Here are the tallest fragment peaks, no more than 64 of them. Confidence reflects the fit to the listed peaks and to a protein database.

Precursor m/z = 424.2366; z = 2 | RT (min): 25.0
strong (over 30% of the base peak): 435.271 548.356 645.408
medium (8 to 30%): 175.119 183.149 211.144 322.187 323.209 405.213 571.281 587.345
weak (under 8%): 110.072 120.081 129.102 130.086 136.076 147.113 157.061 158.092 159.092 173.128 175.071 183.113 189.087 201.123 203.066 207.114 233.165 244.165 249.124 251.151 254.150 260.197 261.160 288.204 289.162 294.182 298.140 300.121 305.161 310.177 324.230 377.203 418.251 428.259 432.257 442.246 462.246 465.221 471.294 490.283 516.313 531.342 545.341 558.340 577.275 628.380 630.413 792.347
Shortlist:
- SDPILFR | almost certain
Mods: none; Formula: C39H62N10O11; Theoretical neutral mass: 846.4600 Da; Mass error: -1.5 ppm; Matched intensity: 72%; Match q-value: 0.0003; From protein: Golgi apparatus protein 1 (PPAR00522_LOCUS1567, A0A7S0UQB4); Position in protein: 170-176; Neutral mass: 846.459 Da; Residues the ladder does not order: S1-D2
Ion assignments:
120.081	imm. F
158.092	y1-NH3
175.071	a2
175.119	y1
183.149	int. PI-CO
203.066	b2
211.144	int. PI
233.165	int. LF-CO
261.160	int. LF
300.121	b3
305.161	y2-NH3
322.187	y2
323.209	y5++
324.230	int. PIL
435.271	y3
471.294	int. PILF
548.356	y4
628.380	y5-NH3
645.408	y5

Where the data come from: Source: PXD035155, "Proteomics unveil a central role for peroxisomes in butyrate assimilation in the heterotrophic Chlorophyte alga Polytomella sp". Taxon: Polytomella sp. SAG 198.80. Experimental condition: strain: SAG 198.80; material: cells; medium: HBP medium with butyrate (1 gC/L); time: exponential growth phase. Protease used: trypsin. Spectra from Q Exactive HF.